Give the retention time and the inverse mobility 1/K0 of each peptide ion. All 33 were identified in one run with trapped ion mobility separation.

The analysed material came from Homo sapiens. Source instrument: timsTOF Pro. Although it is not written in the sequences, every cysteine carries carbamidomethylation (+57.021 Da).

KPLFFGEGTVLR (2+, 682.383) RT 58.0 min; 1/K0 = 0.995
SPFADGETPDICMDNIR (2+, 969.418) RT 65.9 min; 1/K0 = 1.143
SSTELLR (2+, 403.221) RT 24.7 min; 1/K0 = 0.764
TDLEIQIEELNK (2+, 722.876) RT 65.1 min; 1/K0 = 0.986
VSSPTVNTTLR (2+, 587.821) RT 35.3 min; 1/K0 = 0.884
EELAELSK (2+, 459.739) RT 32.0 min; 1/K0 = 0.812
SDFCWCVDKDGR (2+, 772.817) RT 43.1 min; 1/K0 = 1.019
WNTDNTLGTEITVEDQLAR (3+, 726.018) RT 72.7 min; 1/K0 = 0.969
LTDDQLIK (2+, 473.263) RT 36.6 min; 1/K0 = 0.827
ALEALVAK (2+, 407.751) RT 37.9 min; 1/K0 = 0.785
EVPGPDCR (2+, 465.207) RT 19.7 min; 1/K0 = 0.794
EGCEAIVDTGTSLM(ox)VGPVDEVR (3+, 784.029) RT 68.9 min; 1/K0 = 0.925
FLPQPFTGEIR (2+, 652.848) RT 65.9 min; 1/K0 = 0.953
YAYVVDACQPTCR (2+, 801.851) RT 41.6 min; 1/K0 = 1.026
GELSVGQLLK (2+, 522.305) RT 59.6 min; 1/K0 = 0.866
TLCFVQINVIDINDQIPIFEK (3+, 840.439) RT 104.8 min; 1/K0 = 0.957
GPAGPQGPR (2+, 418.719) RT 10.0 min; 1/K0 = 0.757
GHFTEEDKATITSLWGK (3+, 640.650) RT 52.1 min; 1/K0 = 0.906
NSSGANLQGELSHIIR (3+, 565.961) RT 58.0 min; 1/K0 = 0.848
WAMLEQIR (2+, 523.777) RT 59.7 min; 1/K0 = 0.840
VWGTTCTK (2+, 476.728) RT 21.6 min; 1/K0 = 0.811
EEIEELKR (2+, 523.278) RT 24.0 min; 1/K0 = 0.849
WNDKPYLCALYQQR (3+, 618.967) RT 57.3 min; 1/K0 = 0.892
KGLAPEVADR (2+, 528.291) RT 23.8 min; 1/K0 = 0.879
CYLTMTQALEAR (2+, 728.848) RT 59.4 min; 1/K0 = 1.027
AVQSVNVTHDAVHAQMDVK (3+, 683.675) RT 37.4 min; 1/K0 = 0.953
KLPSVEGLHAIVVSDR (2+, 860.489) RT 54.6 min; 1/K0 = 1.089
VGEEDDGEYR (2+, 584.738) RT 21.1 min; 1/K0 = 0.867
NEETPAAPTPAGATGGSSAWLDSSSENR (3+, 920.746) RT 55.4 min; 1/K0 = 1.007
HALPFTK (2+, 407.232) RT 26.2 min; 1/K0 = 0.832
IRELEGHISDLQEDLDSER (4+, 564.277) RT 54.5 min; 1/K0 = 0.798
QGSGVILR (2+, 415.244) RT 25.2 min; 1/K0 = 0.776
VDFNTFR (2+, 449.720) RT 45.7 min; 1/K0 = 0.784